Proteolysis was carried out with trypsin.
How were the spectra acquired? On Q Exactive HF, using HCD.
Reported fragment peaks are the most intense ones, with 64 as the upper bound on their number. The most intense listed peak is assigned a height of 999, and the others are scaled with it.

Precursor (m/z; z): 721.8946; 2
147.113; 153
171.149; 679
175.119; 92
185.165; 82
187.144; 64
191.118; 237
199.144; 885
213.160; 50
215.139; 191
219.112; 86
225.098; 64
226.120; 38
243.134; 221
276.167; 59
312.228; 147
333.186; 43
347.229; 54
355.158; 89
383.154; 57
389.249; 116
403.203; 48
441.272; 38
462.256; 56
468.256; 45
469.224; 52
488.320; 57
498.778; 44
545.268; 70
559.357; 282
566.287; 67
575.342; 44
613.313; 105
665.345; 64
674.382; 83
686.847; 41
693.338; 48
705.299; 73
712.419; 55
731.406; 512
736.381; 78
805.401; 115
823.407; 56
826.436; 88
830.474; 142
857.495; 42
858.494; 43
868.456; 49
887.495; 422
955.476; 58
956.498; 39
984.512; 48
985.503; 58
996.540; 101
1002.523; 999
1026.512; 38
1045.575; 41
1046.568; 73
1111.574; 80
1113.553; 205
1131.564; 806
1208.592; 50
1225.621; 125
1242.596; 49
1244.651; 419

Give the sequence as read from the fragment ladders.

A neutral mass of 1441.775 Da follows from the precursor at m/z 721.8946 with charge 2+.

Stepping through the y ions from the C-terminus, beginning from water plus a proton (19.018):
y1 175.119: +156.101 = R
y2 276.167: +101.048 = T
y3 389.249: +113.082 = L/I
y4 488.320: +99.071 = V
y5 559.357: +71.037 = A
y6 674.382: +115.025 = D
y7 731.406: +57.024 = G
y8 830.474: +99.068 = V
y9 887.495: +57.021 = G
y10 1002.523: +115.028 = D
y11 1131.564: +129.041 = E
y12 1244.651: +113.087 = L/I
Remainder from the last y ion to MH+: 198.13 = perhaps V + V

With a proton (1.007) as the starting point, the b ladder from the N-terminus reads:
b2 199.144: +198.137 = perhaps V + V
b3 312.228: +113.084 = L/I
b4 441.272: +129.044 = E
b6 613.313: +172.041 = a gap, perhaps D + G
b? 955.476: +342.163 = a gap, perhaps R + W

So far the sequence reads [198.137 Da]LEDGVGDAVLTR, with masses in place of the unread parts. Any L could be I.

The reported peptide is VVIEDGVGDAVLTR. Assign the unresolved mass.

VV weighs 198.137, for the gap of 198.137.
Whole peptide: calculated 1441.778 Da, measured 1441.775.

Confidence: 99%
Marked peaks:
171.149 a_2
175.119 y_1
185.165 VI-CO internal
187.144 LT-CO internal
199.144 b_2
213.160 VI internal
215.139 LT internal
243.134 IE internal
276.167 y_2
312.228 b_3
389.249 y_3
441.272 b_4
488.320 y_4
559.357 y_5
566.287 y_11²⁺
613.313 b_6
674.382 y_6
731.406 y_7
830.474 y_8
887.495 y_9
955.476 b_10
984.512 y_10-H2O
985.503 y_10-NH3
1002.523 y_10
1113.553 y_11-H2O
1131.564 y_11
1244.651 y_12